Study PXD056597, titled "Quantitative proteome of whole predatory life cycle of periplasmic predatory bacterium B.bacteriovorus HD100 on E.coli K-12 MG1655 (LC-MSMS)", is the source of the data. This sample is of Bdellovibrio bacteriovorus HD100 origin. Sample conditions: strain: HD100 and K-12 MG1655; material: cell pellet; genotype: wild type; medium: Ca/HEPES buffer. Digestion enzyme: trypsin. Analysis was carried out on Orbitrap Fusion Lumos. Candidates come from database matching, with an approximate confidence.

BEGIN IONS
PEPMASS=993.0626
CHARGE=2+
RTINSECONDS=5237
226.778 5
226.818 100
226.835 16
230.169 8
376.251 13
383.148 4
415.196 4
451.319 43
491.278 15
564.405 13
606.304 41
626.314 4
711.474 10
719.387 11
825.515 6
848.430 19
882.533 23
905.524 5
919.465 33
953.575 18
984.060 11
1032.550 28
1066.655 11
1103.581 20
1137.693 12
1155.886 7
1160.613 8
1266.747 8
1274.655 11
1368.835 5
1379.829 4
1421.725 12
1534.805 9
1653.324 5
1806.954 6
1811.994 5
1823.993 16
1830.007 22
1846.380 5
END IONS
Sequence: [TMTpro]-ADDIEALAGNFIK[TMTpro] - 99%
Modified residues: a TMTpro tag on the N-terminus and a TMTpro tag on K13 | Error: -1.0 ppm | Share of listed intensity explained: 64% | Bonds covered: 12 of 12 | Protein: Acetoacetate metabolism regulatory protein atoC (atoC, Q6MMW8) | Location: 323-335 | Order taken from the database: none
Fragment matches:
b1 376.251
y1 451.319
b2 491.278
y2 564.405
b3 606.304
y3 711.474
b4 719.387
y4 825.515
b5 848.430
y5 882.533
b6 919.465
y6 953.575
parent-H2O++ 984.060
b7 1032.550
y7 1066.655
b8 1103.581
y8 1137.693
b9 1160.613
y9 1266.747
b10 1274.655
y10 1379.829
b11 1421.725
b12 1534.805